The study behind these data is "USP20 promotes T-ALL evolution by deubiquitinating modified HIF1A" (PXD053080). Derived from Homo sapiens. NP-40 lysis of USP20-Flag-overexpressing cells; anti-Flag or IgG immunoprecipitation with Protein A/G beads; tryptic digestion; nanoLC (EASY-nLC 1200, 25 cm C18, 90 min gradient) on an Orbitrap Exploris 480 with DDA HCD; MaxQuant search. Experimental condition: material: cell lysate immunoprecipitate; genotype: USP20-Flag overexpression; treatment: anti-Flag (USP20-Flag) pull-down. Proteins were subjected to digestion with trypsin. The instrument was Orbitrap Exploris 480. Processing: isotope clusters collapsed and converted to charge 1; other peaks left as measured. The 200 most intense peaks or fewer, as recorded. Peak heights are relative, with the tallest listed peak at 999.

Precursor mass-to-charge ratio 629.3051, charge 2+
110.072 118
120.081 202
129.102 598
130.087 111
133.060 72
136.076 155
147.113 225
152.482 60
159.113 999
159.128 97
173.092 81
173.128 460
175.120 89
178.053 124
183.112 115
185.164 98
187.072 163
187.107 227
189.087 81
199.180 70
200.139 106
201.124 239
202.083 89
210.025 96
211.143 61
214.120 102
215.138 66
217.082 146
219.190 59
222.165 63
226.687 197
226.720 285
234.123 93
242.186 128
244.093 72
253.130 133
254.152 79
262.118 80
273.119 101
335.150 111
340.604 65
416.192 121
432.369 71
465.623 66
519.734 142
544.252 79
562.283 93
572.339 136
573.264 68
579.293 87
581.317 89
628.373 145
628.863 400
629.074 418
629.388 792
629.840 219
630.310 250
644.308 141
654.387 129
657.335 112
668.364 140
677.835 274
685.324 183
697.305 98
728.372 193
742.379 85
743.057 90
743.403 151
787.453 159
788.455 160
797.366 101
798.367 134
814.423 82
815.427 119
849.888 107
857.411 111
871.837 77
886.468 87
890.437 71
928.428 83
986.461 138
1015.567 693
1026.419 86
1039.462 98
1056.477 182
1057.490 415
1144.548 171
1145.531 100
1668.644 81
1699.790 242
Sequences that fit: {"ISAEEALQHPY": "highly likely, 90%"}
Mods: none
Molecular formula: C56H84N14O19
Mass error: -6.4 ppm
Intensity explained: 17%
Cleavages seen: 8 of 10
Source protein: Cyclin-dependent kinase 5 (CDK5, Q00535)
Organism: Homo sapiens
Observed mass: 1256.596 Da
Labelled peaks: y3 416.192; y4 544.252; y5 657.335; y6 728.372; y7 857.411; y8 986.461; y9 1057.490; y10 1144.548; b2 201.124; b2-H2O 183.112; b3-H2O 254.152; a2 173.128; immonium H 110.072; immonium Y 136.076